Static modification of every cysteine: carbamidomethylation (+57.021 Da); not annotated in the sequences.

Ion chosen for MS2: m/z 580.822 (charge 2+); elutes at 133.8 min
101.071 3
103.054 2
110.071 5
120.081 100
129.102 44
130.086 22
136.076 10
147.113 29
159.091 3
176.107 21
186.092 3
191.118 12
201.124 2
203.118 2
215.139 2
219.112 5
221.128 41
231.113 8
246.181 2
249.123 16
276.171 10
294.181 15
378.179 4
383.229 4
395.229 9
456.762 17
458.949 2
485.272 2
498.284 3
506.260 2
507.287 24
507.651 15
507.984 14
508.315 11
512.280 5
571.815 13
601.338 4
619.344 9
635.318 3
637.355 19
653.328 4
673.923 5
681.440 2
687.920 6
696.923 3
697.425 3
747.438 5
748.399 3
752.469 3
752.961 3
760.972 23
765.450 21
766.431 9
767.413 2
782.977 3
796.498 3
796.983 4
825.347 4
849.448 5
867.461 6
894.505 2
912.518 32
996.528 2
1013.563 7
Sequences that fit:
- FTFKELTFK (near certain)
PTMs: none
Molecular formula: C58H85N11O14
Bonds covered: 8 of 8
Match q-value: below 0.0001
Taxon: Homo sapiens
Observed mass: 1159.629 Da
Assignments: 147.113: y1+, 294.181: y2+, 395.229: y3+, 508.315: y4+, 637.355: y5+, 765.450: y6+, 383.229: y6++, 912.518: y7+, 456.762: y7++, 1013.563: y8+, 507.287: y8++, 249.123: b2+, 653.328: b5+, 867.461: b7+, 129.102: y1-H2O+, 130.086: y1-NH3+, 276.171: y2-H2O+, 619.344: y5-H2O+, 747.438: y6-H2O+, 894.505: y7-H2O+, 498.284: y8-H2O++, 231.113: b2-H2O+, 378.179: b3-H2O+, 635.318: b5-H2O+, 748.399: b6-H2O+, 849.448: b7-H2O+, 996.528: b8-H2O+, 221.128: a2+, 571.815: parent-H2O++, 215.139: int LT, 506.260: int TFKE, 120.081: F immonium

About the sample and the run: Taxon: Homo sapiens. Sample conditions: material: brain; extract: sarkosyl-insoluble fraction; clinical group: Parkinson's disease; method: label-free LC-MS/MS, Q Exactive Plus. Digestion: trypsin. Note that fragmentation was by HCD.